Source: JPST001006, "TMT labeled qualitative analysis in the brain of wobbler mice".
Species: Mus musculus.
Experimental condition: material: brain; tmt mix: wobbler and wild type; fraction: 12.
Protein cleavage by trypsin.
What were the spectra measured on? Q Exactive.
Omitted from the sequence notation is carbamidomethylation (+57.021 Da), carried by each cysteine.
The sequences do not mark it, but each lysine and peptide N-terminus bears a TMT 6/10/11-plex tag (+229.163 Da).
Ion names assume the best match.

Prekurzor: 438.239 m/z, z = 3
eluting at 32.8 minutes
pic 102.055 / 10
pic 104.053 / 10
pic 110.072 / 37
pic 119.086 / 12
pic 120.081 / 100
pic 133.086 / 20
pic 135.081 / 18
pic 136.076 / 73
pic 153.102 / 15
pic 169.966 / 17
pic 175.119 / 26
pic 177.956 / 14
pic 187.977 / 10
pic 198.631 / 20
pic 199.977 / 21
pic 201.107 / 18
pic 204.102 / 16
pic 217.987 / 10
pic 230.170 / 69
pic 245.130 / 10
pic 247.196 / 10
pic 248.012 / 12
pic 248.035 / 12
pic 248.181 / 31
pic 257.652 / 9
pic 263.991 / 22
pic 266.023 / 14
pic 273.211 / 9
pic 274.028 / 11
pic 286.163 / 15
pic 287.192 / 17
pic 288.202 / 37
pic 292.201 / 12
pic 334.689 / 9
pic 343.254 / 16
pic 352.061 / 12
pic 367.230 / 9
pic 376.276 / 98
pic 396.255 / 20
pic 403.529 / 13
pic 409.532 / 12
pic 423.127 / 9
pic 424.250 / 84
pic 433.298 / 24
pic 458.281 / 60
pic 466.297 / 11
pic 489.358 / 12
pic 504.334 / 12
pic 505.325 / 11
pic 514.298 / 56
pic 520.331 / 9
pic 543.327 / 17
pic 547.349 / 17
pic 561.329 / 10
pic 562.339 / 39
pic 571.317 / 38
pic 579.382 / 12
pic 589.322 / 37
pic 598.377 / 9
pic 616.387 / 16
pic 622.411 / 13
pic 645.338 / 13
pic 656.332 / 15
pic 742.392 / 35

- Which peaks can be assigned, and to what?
    120.081 imm. F
  424.250 b2
  230.170 tag ion
  514.298 y4
  571.317 b3
  110.072 imm. H
  288.202 y2
  742.392 y6
  175.119 y1
  396.255 a2
  543.327 a3
  287.192 b1
  286.163 b3++
  645.338 y5
  102.055 imm. E
  104.053 imm. M
  257.652 y4++
  334.689 b4++

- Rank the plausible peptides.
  {"GHFPMPELR": "99%"}